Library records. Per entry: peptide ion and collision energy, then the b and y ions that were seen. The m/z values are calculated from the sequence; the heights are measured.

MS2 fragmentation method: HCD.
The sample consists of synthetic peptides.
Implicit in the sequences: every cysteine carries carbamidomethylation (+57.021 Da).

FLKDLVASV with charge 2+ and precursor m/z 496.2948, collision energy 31
118.086 = 0.42 [y1]; 205.118 = 1.00 [y2]; 261.160 = 0.09 [b2]; 276.155 = 0.06 [y3]; 358.721 = 0.01 [b6(2+)]
389.255 = 0.03 [b3]; 394.239 = 0.01 [b7(2+)]; 437.755 = 0.01 [b8(2+)]; 504.282 = 0.16 [b4]; 603.335 = 0.03 [y6]
617.366 = 0.23 [b5]; 716.434 = 0.26 [b6]; 731.430 = 0.15 [y7]; 787.471 = 0.24 [b7]; 844.514 = 0.03 [y8]
874.503 = 0.08 [b8]

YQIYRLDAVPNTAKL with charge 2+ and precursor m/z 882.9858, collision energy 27
260.197 = 0.24 [y2]; 292.129 = 0.08 [b2]; 331.234 = 0.06 [y3]; 405.213 = 0.01 [b3]; 432.282 = 0.04 [y4]
546.325 = 0.01 [y5]; 561.801 = 0.01 [b9(2+)]; 610.327 = 0.01 [b10(2+)]; 643.377 = 0.52 [y6]; 667.349 = 0.01 [b11(2+)]
680.883 = 0.01 [y12(2+)]; 717.872 = 0.05 [b12(2+)]; 724.378 = 0.02 [b5]; 737.425 = 0.02 [y13(2+)]; 742.446 = 0.03 [y7]
753.391 = 0.03 [b13(2+)]; 801.454 = 0.01 [y14(2+)]; 813.483 = 0.07 [y8]; 817.438 = 0.02 [b14(2+)]; 837.462 = 0.02 [b6]
928.510 = 0.02 [y9]; 952.489 = 0.13 [b7]; 1023.526 = 0.12 [b8]; 1041.594 = 0.01 [y10]; 1122.594 = 1.00 [b9]
1197.695 = 0.01 [y11]; 1219.647 = 0.01 [b10]; 1333.690 = 0.08 [b11]; 1360.758 = 0.01 [y12]; 1434.738 = 0.08 [b12]
1473.842 = 0.02 [y13]; 1505.775 = 0.25 [b13]

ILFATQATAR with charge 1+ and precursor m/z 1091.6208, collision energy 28
175.119 = 1.00 [y1]; 227.175 = 0.18 [b2]; 246.156 = 0.19 [y2]; 347.204 = 0.17 [y3]; 374.244 = 0.21 [b3]
418.241 = 0.26 [y4]; 445.281 = 0.22 [b4]; 546.329 = 0.24 [b5]; 647.347 = 0.11 [y6]; 674.387 = 0.27 [b6]
718.384 = 0.11 [y7]; 745.424 = 0.52 [b7]; 846.472 = 0.22 [b8]; 865.453 = 0.11 [y8]; 917.509 = 0.13 [b9]

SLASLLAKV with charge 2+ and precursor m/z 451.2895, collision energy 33
118.086 = 0.05 [y1]; 201.123 = 1.00 [b2]; 246.181 = 0.57 [y2]; 272.160 = 0.31 [b3]; 317.218 = 0.32 [y3]
359.193 = 0.03 [b4]; 430.302 = 0.20 [y4]; 543.386 = 0.17 [y5]; 630.419 = 0.29 [y6]; 701.456 = 0.74 [y7]

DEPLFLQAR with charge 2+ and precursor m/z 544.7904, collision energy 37
175.119 = 0.10 [y1]; 245.077 = 0.14 [b2]; 246.156 = 0.05 [y2]; 317.687 = 0.01 [y5(2+)]; 342.130 = 0.05 [b3]
374.215 = 0.12 [y3]; 422.756 = 0.08 [y7(2+)]; 455.214 = 0.01 [b4]; 487.299 = 0.33 [y4]; 602.282 = 0.01 [b5]
634.367 = 1.00 [y5]; 747.451 = 0.44 [y6]; 844.504 = 0.44 [y7]

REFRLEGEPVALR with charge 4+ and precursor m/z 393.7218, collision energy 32
175.119 = 0.31 [y1]; 180.124 = 0.01 [y3(2+)]; 278.184 = 0.05 [y5(2+)]; 286.151 = 0.02 [b2]; 288.203 = 0.14 [y2]
295.164 = 0.06 [b4(2+)]; 351.706 = 0.02 [b5(2+)]; 359.240 = 0.75 [y3]; 416.227 = 0.16 [b6(2+)]; 435.738 = 0.03 [y8(2+)]
444.738 = 0.34 [b7(2+)]; 458.309 = 0.14 [y4]; 509.259 = 1.00 [b8(2+)]; 555.361 = 0.07 [y5]; 557.786 = 0.31 [b9(2+)]
589.320 = 0.01 [b4]; 607.320 = 0.02 [b10(2+)]

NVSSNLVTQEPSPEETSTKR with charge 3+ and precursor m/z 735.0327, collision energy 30
175.119 = 0.10 [y1]; 214.119 = 0.61 [b2]; 301.151 = 0.09 [b3]; 303.214 = 0.02 [y2]; 388.183 = 0.02 [b4]
404.262 = 0.02 [y3]; 474.243 = 0.34 [y8(2+)]; 491.294 = 0.04 [y4]; 517.759 = 0.05 [y9(2+)]; 566.286 = 0.38 [y10(2+)]
592.341 = 0.09 [y5]; 615.310 = 0.13 [b6]; 630.807 = 0.07 [y11(2+)]; 694.836 = 0.05 [y12(2+)]; 714.378 = 0.06 [b7]
721.384 = 0.09 [y6]; 745.360 = 0.36 [y13(2+)]; 794.894 = 0.24 [y14(2+)]; 815.426 = 0.03 [b8]; 850.427 = 0.03 [y7]
851.436 = 0.10 [y15(2+)]; 908.458 = 0.07 [y16(2+)]; 943.484 = 0.03 [b9]; 947.479 = 0.28 [y8]; 951.974 = 0.12 [y17(2+)]
995.490 = 0.71 [y18(2+)]; 1034.511 = 0.09 [y9]; 1045.024 = 0.02 [y19(2+)]; 1072.527 = 0.03 [b10]; 1131.564 = 1.00 [y10]
1260.607 = 0.19 [y11]; 1388.665 = 0.07 [y12]; 1489.713 = 0.24 [y13]; 1588.781 = 0.04 [y14]

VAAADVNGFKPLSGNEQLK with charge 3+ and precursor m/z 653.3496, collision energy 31
147.113 = 0.14 [y1]; 171.113 = 0.79 [b2]; 242.150 = 0.26 [b3]; 260.197 = 0.10 [y2]; 313.187 = 0.03 [b4]
388.255 = 0.04 [y3]; 428.214 = 0.07 [b5]; 659.362 = 0.10 [y12(2+)]; 688.362 = 0.08 [y6]; 716.383 = 0.27 [y13(2+)]
765.917 = 0.23 [y14(2+)]; 775.394 = 0.13 [y7]; 823.431 = 0.36 [y15(2+)]; 858.949 = 0.32 [y16(2+)]; 894.468 = 1.00 [y17(2+)]
929.987 = 0.50 [y18(2+)]; 985.531 = 0.48 [y9]; 1113.626 = 0.09 [y10]; 1317.716 = 0.05 [y12]

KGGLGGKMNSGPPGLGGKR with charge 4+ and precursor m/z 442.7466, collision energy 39
175.119 = 1.00 [y1]; 180.621 = 0.05 [y3(2+)]; 186.124 = 0.12 [b2]; 209.132 = 0.11 [y4(2+)]; 243.145 = 0.07 [b3]
265.674 = 0.05 [y5(2+)]; 303.214 = 0.05 [y2]; 342.711 = 0.11 [y7(2+)]; 356.229 = 0.08 [b4]; 360.235 = 0.11 [y3]
391.238 = 0.19 [y8(2+)]; 413.251 = 0.04 [b5]; 417.257 = 0.93 [y4]; 422.229 = 0.04 [b9(2+)]; 463.264 = 0.03 [y10(2+)]
465.745 = 0.03 [b10(2+)]; 470.272 = 0.08 [b6]; 494.256 = 0.16 [b11(2+)]; 528.288 = 0.05 [y17(3+)]; 530.341 = 0.18 [y5]
542.782 = 0.04 [b12(2+)]; 587.362 = 0.43 [y6]; 598.367 = 0.05 [b7]; 619.819 = 0.06 [b14(2+)]; 684.415 = 0.81 [y7]
781.468 = 0.07 [y8]; 838.489 = 0.04 [y9]; 925.521 = 0.03 [y10]

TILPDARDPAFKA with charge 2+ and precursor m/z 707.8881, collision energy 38
215.139 = 1.00 [b2]; 218.150 = 0.30 [y2]; 365.218 = 0.07 [y3]; 533.308 = 0.14 [y5]; 544.280 = 0.04 [y10(2+)]
767.441 = 0.04 [b7]; 875.473 = 0.53 [y8]; 882.468 = 0.25 [b8]; 990.500 = 0.07 [y9]; 1050.558 = 0.04 [b10]
1087.553 = 0.60 [y10]; 1197.626 = 0.05 [b11]; 1200.637 = 0.15 [y11]

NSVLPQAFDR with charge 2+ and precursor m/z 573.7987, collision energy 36
175.119 = 0.33 [y1]; 202.082 = 0.20 [b2]; 301.151 = 0.33 [b3]; 367.185 = 0.10 [y6(2+)]; 437.214 = 0.04 [y3]
508.251 = 0.07 [y4]; 636.310 = 0.10 [y5]; 733.363 = 1.00 [y6]; 846.447 = 0.34 [y7]; 945.515 = 0.11 [y8]
1032.547 = 0.03 [y9]

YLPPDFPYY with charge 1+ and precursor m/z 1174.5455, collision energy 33
277.155 = 0.03 [b2]; 345.145 = 0.03 [y2]; 374.207 = 0.01 [b3]; 442.197 = 0.16 [y3]; 471.260 = 0.01 [b4]
586.287 = 0.01 [b5]; 589.266 = 0.07 [y4]; 733.356 = 0.06 [b6]; 801.345 = 0.07 [y6]; 830.408 = 0.01 [b7]
898.398 = 1.00 [y7]; 993.472 = 0.01 [b8]; 1011.482 = 0.01 [y8]

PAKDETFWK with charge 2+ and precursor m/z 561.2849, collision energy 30
147.113 = 0.96 [y1]; 169.097 = 0.82 [b2]; 297.192 = 0.23 [b3]; 333.192 = 0.57 [y2]; 395.193 = 0.06 [b7(2+)]
412.219 = 0.22 [b4]; 477.240 = 0.80 [y7(2+)]; 480.261 = 0.19 [y3]; 488.232 = 0.17 [b8(2+)]; 512.759 = 0.71 [y8(2+)]
541.262 = 0.11 [b5]; 581.308 = 0.27 [y4]; 642.309 = 0.07 [b6]; 710.351 = 0.35 [y5]; 789.378 = 0.43 [b7]
825.378 = 0.83 [y6]; 953.473 = 1.00 [y7]; 975.457 = 0.32 [b8]; 1024.510 = 0.88 [y8]

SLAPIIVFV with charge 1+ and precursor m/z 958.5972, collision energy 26
201.123 = 0.06 [b2]; 265.155 = 0.22 [y2]; 272.160 = 0.16 [b3]; 364.223 = 0.07 [y3]; 369.213 = 0.19 [b4]
477.307 = 0.09 [y4]; 482.297 = 0.68 [b5]; 595.381 = 1.00 [b6]; 687.444 = 0.76 [y6]; 694.450 = 0.81 [b7]
758.481 = 0.16 [y7]; 841.518 = 0.28 [b8]